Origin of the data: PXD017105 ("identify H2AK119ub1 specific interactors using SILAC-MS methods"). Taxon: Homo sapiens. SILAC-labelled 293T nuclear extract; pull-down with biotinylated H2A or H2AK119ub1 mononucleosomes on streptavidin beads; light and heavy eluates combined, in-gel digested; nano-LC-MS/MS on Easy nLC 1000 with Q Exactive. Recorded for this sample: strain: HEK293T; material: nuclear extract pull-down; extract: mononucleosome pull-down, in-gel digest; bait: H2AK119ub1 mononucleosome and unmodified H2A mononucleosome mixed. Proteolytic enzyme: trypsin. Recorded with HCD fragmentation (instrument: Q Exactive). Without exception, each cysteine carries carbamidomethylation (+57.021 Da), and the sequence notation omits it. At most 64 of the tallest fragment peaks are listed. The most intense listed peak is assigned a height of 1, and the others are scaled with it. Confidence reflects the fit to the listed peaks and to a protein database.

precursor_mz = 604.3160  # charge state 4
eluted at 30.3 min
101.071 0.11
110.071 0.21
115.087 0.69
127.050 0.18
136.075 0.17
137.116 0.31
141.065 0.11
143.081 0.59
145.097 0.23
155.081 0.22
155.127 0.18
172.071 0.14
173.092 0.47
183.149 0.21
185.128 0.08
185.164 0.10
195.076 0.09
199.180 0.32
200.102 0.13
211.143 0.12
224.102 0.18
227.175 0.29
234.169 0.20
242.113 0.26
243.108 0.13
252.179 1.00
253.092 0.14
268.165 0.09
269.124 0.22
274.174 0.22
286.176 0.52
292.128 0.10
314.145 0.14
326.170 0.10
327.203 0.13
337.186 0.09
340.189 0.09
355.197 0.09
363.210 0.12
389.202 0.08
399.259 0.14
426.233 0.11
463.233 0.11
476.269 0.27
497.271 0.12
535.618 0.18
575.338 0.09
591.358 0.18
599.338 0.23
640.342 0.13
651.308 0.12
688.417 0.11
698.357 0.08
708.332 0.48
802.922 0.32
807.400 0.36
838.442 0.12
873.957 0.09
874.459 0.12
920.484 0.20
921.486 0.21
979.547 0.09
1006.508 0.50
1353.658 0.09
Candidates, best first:
1) AAGNPGSLAAPIDHK[Label:13C(6)15N(2)]PCSAPLEPK[Label:13C(6)15N(2)] 90%
PTMs: a heavy SILAC label on K15 and a heavy SILAC label on K24; Monoisotopic mass: 2413.2395 Da; Mass error: -1.9 ppm; Backbone bonds with an ion: 11 of 23; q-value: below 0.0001; Organism: Homo sapiens; Observed mass: 2413.235 Da; Residues the ladder does not order: P5-L8, P11-D13, H14-K15, P16-A19, P20-E22
Peaks accounted for: 110.071 = imm H; 115.087 = a2; 137.116 = y1-H2O; 143.081 = b2; 155.127 = y1; 200.102 = b3; 224.102 = int(PGS-H2O); 234.169 = y2-H2O; 242.113 = int(PGS); 243.108 = int(AGN); 252.179 = y2; 269.124 = int(GNP); 314.145 = b4; 326.170 = int(PID); 355.197 = int(PGSL); 363.210 = y3-H2O; 389.202 = int(DHK[Label:13C(6)15N(2)]); 426.233 = int(PGSLA); 497.271 = int(PGSLAA); 535.618 = y14+++; 591.358 = y5; 599.338 = int(PIDHK[Label:13C(6)15N(2)]); 640.342 = y11++; 651.308 = b8-NH3; 802.922 = y14++; 838.442 = y15++; 873.957 = y16++; 874.459 = y16++ iso1; 1006.508 = y9